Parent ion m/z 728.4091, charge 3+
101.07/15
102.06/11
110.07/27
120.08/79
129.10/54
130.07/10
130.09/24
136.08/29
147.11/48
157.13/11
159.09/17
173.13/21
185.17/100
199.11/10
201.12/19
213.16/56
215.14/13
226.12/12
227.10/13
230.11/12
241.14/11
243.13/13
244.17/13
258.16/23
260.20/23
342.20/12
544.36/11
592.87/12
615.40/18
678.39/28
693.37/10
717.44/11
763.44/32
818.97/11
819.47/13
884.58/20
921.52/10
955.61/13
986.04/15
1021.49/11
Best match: VIESTQGLGN(+0.98)DLAGVLALQRK - strong
Modified residues: deamidation on N10; Elemental formula: C94H163N27O32; Precursor error: +4.4 ppm; Explained intensity: 59%; Protein: Spectrin beta chain, non-erythrocytic 2 (SPTBN2, O15020); Location: 980-1000; Species: Homo sapiens; Precursor neutral mass: 2182.205 Da; Order not fixed by the main ion series: V1-I2, S4-Q6, G7-L8, G9-L12, G14-L16, L18-R20
Interpreted peaks: 185.17 = a2, 213.16 = b2, 129.10 = y1-H2O, 147.11 = y1, 763.44 = y15^2, 678.39 = y13^2, 130.09 = y1-NH3, 884.58 = y8, 615.40 = y5, 986.04 = y19^2, 101.07 = imm. Q, 819.47 = y16-NH3^2 13C, 955.61 = y9, 215.14 = int(IE-CO), 243.13 = int(IE), 230.11 = int(TQ), 342.20 = b3, 818.97 = y16-NH3^2, 102.06 = imm. E, 544.36 = y4, 921.52 = y18^2

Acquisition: Sample species: Homo sapiens. Sample details: method: Q Exactive, LC-MS/MS. Digestion enzyme: trypsin. Precursor fragmentation: HCD.